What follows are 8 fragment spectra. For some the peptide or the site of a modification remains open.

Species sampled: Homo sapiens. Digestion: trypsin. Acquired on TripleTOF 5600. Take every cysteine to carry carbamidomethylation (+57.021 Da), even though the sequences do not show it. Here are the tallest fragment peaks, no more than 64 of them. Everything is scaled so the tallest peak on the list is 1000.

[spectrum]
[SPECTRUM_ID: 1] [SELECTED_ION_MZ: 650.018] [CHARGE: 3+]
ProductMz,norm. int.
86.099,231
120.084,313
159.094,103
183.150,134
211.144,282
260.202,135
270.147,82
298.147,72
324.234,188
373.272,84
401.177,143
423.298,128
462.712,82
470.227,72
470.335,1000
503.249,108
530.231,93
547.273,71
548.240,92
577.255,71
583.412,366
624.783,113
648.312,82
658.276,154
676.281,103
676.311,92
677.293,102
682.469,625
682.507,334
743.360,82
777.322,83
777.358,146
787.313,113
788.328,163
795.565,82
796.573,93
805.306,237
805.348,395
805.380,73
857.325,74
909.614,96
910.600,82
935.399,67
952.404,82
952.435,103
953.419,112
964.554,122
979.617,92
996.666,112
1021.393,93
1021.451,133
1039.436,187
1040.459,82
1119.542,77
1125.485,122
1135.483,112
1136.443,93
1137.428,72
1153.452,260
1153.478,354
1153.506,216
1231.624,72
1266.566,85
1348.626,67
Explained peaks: [(260.20, "y2 +IK"), (470.34, "y4 +PL"), (583.41, "y5 +I"), (795.57, "y7 +IV"), (909.61, "y8 +N"), (401.18, "b3 +EDR"), (548.24, "b4 +F"), (676.31, "b5 +Q"), (805.35, "b6 +E"), (952.40, "b7 +F"), (1039.44, "b8 +S"), (1153.48, "b9 +N"), (577.26, "b9++"), (1266.57, "b10 +I"), (979.62, "y9-NH3"), (530.23, "b4-H2O"), (788.33, "b6-NH3"), (935.40, "b7-NH3"), (1021.45, "b8-H2O"), (1135.48, "b9-H2O"), (1136.44, "b9-NH3"), (624.78, "b10-H2O++"), (1348.63, "b11-NH3"), (648.31, "a5"), (1125.49, "a9"), (183.15, "int(IP-CO)"), (211.14, "int(IP)"), (423.30, "int(IVIP)"), (86.10, "immonium L/I")]
Ranking: {"EDRFQEFSNIVIPLIK": "99%"}
Molecular formula: C90H142N22O26 | Species: Homo sapiens | Neutral mass: 1947.032 Da

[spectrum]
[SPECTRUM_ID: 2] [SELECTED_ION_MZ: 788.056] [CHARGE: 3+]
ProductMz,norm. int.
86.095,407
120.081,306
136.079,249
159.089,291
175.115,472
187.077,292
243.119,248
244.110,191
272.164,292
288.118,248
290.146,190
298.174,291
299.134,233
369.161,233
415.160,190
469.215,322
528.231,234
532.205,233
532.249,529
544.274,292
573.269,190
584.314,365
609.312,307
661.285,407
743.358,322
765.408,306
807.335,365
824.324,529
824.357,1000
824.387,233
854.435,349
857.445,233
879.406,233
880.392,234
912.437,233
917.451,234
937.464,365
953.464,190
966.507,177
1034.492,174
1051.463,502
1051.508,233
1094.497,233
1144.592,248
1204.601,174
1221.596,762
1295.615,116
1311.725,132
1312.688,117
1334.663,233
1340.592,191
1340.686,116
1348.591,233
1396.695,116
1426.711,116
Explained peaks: [(290.15, "y2 +DR"), (532.25, "y4 +QN"), (661.29, "y5 +E"), (824.36, "y6 +Y"), (469.22, "y7++ +I"), (1051.46, "y8 +N"), (1221.60, "y10 +GL"), (1334.66, "y11 +L"), (573.27, "b5"), (743.36, "b7 +LG"), (807.34, "y6-NH3"), (86.10, "immonium L/I"), (136.08, "immonium Y")]
Ranking: {"GSELWLGVDALGLNIYEQNDR": "99%"}
Molecular formula: C104H160N28O35 | Species: Homo sapiens | Neutral mass: 2361.146 Da

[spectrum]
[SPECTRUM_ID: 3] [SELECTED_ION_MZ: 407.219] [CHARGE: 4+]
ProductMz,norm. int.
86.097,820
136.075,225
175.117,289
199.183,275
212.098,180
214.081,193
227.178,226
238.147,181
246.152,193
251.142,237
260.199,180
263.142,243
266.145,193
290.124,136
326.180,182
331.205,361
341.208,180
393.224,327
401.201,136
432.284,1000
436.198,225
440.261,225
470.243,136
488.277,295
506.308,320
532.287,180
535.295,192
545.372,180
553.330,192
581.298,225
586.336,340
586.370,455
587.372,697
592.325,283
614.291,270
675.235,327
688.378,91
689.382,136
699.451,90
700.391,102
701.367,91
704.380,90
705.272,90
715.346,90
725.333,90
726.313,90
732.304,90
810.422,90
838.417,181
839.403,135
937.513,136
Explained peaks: [(175.12, "y1 +R"), (331.21, "y3 +GV"), (535.30, "y5 +GF"), (725.33, "b7"), (838.42, "b8 +L"), (810.42, "a8"), (86.10, "immonium L/I")]
Ranking: {"LCSAHGVLVPGGFGVR": "90%"}
Molecular formula: C72H116N22O19S | Species: Homo sapiens | Neutral mass: 1624.847 Da

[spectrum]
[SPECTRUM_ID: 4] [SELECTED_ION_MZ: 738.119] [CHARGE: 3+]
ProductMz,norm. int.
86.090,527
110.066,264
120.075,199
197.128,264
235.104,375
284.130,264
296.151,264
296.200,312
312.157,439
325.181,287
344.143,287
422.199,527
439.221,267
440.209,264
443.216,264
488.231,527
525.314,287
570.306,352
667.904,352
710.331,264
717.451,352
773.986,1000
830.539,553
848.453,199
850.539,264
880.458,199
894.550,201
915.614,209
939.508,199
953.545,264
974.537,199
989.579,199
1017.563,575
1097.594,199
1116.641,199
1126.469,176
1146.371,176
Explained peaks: [(667.90, "y12++"), (717.45, "y13++ +V"), (773.99, "y14++ +L"), (830.54, "y15++ +L"), (440.21, "b5"), (850.54, "y7-NH3"), (422.20, "b5-H2O"), (1116.64, "b12-NH3"), (197.13, "a2")]
Ranking: {"(-17.03)-QLASGLLLVTGPLVLNRVPLR": "90%"}
Molecular formula: C102H178N28O26 | Species: Homo sapiens | Neutral mass: 2211.335 Da

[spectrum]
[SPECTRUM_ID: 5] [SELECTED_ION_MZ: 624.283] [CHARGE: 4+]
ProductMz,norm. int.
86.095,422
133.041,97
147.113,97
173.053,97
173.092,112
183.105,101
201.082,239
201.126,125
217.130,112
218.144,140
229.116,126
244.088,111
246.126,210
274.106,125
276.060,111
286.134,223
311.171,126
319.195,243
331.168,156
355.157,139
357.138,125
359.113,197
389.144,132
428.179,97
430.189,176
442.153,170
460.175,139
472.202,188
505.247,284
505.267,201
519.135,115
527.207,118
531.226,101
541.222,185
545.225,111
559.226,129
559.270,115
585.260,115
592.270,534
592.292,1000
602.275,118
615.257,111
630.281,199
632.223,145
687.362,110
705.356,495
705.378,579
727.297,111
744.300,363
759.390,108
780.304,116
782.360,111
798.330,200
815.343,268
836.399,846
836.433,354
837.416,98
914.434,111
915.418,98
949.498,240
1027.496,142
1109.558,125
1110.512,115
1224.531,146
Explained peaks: [(147.11, "y1 +K"), (319.20, "y3 +TA"), (505.27, "y5 +GE"), (592.29, "y6 +S"), (705.38, "y7 +L"), (836.43, "y8 +M"), (949.50, "y9 +I"), (460.18, "b5"), (559.23, "b6 +V"), (630.28, "b7 +A"), (815.34, "b9 +NA"), (914.43, "b10 +V"), (1027.50, "b11 +L"), (201.13, "y2-NH3"), (687.36, "y7-H2O"), (782.36, "y15-NH3++"), (1110.51, "y22-NH3++"), (442.15, "b5-H2O"), (541.22, "b6-H2O"), (727.30, "b8-NH3"), (798.33, "b9-NH3"), (173.09, "a2"), (602.28, "a7"), (86.10, "immonium L/I")]
Ranking: {"AEGSDVANAVLDGADCIMLSGETAK": "99%"}
Molecular formula: C101H168N28O41S2 | Species: Homo sapiens | Neutral mass: 2493.103 Da

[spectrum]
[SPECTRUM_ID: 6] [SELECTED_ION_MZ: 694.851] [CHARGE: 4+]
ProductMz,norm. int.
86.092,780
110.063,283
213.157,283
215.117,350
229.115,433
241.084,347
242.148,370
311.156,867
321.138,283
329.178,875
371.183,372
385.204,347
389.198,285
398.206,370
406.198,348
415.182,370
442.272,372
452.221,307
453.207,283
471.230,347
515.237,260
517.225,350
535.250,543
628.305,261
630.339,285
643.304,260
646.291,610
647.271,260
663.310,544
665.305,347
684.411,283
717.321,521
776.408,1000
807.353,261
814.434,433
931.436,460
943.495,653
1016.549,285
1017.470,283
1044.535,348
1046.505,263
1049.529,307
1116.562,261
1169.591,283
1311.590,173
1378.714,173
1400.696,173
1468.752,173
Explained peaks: [(535.25, "y4"), (663.31, "y5 +Q"), (776.41, "y6 +I"), (1049.53, "y8 +CL"), (329.18, "b3 +VTQ"), (442.27, "b4 +I"), (646.29, "y5-NH3"), (1468.75, "b13-NH3")]
Ranking: {"VTQILQSPAFREDLECLIQEQMK": "90%"}
Molecular formula: C120H198N32O39S2 | Species: Homo sapiens | Neutral mass: 2775.375 Da

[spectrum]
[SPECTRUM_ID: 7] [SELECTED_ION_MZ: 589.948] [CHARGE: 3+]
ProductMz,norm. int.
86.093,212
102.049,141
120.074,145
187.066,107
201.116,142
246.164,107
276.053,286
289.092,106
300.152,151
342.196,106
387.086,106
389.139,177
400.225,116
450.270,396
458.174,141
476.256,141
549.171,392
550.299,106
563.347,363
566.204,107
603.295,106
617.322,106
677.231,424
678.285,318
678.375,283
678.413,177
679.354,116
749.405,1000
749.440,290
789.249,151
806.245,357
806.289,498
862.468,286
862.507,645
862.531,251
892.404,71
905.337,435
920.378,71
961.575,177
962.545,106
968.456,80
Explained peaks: nothing assigned
Ranking: no reliable match
Neutral mass: 1766.822 Da

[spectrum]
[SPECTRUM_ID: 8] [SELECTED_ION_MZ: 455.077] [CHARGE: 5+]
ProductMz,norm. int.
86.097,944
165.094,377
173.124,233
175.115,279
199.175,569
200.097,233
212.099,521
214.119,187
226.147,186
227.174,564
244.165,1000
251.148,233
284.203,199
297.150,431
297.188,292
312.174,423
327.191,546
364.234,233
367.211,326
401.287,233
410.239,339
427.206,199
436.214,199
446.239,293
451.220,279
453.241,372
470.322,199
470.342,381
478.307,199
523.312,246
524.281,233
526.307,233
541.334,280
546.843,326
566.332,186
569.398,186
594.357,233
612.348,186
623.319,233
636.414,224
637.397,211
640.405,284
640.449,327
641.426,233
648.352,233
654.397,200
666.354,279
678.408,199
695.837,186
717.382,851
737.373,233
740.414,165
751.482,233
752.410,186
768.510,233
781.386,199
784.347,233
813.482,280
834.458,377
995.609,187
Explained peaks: [(244.17, "y2 +PK"), (470.34, "y4 +LL"), (569.40, "y5 +V"), (640.45, "y6 +A"), (768.51, "y7 +Q"), (995.61, "y9 +NI"), (546.84, "y10++ +P"), (227.17, "b2 +LL"), (284.20, "b3 +G"), (541.33, "b6 +GVT"), (751.48, "y7-NH3"), (636.41, "b7-H2O"), (214.12, "int(GGV)"), (524.28, "int(PNIQA)"), (86.10, "immonium L/I")]
Ranking: {"LLGGVTIAQGGVLPNIQAVLLPK": "90%"}
Molecular formula: C105H183N27O28 | Neutral mass: 2270.349 Da